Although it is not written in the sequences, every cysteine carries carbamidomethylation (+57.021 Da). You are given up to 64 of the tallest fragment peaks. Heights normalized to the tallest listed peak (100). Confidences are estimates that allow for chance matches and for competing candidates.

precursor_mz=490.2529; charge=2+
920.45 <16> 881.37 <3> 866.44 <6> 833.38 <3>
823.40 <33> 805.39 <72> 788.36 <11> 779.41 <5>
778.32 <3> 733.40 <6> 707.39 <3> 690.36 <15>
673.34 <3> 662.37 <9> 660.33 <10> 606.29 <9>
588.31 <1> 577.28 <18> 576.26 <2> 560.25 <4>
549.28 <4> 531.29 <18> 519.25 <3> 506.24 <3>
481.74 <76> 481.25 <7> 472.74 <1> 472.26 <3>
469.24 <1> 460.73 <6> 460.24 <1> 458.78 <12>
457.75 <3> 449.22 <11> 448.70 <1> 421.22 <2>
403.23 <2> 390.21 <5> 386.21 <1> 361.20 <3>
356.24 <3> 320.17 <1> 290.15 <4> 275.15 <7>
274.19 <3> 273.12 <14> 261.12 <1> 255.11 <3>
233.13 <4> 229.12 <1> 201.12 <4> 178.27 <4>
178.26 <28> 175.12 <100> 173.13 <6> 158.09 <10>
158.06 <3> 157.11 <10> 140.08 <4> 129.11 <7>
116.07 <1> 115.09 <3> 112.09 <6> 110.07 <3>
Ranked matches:
1. RYEGALDR - very high
Modifications: none
Chemical formula: C41H66N14O14
Calculated monoisotopic mass: 978.4883 Da
Precursor error: +3.0 ppm
Matched intensity: 72%
Bonds covered: 7 of 7
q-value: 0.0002
Neutral mass: 978.491 Da
Matched peaks: y1 = 175.12 | y2 = 290.15 | y3 = 403.23 | y5 = 531.29 | y6 = 660.33 | y7 = 823.40 | b2 = 320.17 | b3 = 449.22 | b4 = 506.24 | b5 = 577.28 | b6 = 690.36 | b7 = 805.39 | y1-H2O = 157.11 | y1-NH3 = 158.09 | y2-NH3 = 273.12 | y3-NH3 = 386.21 | b5-NH3 = 560.25 | b6-NH3 = 673.34 | b7-NH3 = 788.36 | a3 = 421.22 | a5 = 549.28 | a6 = 662.37 | parent-H2O²⁺ = 481.25 | parent-NH3²⁺ = 481.74 | internal LD-CO = 201.12 | internal LD = 229.12 | imm(R-NH3) = 112.09

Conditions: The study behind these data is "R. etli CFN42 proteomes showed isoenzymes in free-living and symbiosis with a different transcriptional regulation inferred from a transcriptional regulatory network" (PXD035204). Taxonomy: Rhizobium etli CFN 42. Sample conditions: strain: CFN42; material: bacteroids from root nodules; setting: symbiosis with Phaseolus vulgaris; time: 18 days post-inoculation. The protease here was trypsin. MS2 spectra: HCD, acquired on LTQ.